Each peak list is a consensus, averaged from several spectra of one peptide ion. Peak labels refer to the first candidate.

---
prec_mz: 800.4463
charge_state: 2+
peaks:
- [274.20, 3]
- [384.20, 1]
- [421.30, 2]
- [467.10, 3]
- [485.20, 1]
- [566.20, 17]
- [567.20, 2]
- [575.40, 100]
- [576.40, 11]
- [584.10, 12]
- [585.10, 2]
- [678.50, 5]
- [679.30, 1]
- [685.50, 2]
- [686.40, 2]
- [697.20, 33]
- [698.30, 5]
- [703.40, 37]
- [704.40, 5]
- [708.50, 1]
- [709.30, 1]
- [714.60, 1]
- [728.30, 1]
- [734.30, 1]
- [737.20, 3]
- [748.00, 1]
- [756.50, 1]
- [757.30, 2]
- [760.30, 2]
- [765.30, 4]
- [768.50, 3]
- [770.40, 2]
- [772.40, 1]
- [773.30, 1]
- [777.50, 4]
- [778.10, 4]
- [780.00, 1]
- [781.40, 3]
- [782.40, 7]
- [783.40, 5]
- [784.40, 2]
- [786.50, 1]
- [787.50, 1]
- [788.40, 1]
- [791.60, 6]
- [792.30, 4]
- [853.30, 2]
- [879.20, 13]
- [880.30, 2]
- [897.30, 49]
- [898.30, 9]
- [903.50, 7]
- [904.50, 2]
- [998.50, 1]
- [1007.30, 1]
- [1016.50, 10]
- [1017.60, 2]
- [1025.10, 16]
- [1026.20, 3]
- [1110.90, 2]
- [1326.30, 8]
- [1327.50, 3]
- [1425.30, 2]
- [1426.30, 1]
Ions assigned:
y2 +VR: 274.20
y5 +PGF: 575.40
y6 +Q: 703.40
y8 +VT: 903.50
y9 +I: 1016.50
b6: 584.10
b7 +I: 697.20
b9 +VT: 897.30
b10 +Q: 1025.10
b5-H2O: 467.10
b6-H2O: 566.20
b9-H2O: 879.20
y5 iso1: 576.40
b6 iso1: 585.10
b7 iso1: 698.30
y6 iso1: 704.40
b9 iso1: 898.30
y8 iso1: 904.50
y9 iso1: 1017.60
b10 iso1: 1026.20
Putative peptide: (ac)-AQAATVIVTQPGFVR, very strong, 98%
PTMs: acetylation on the N-terminus; Formula: C72H118N20O21; Matched intensity: 76%; Backbone bonds with an ion: 5 of 14

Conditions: Species of origin: Rattus norvegicus. Frag. method: CID. Expect fragment mass errors of up to 0.5 m/z.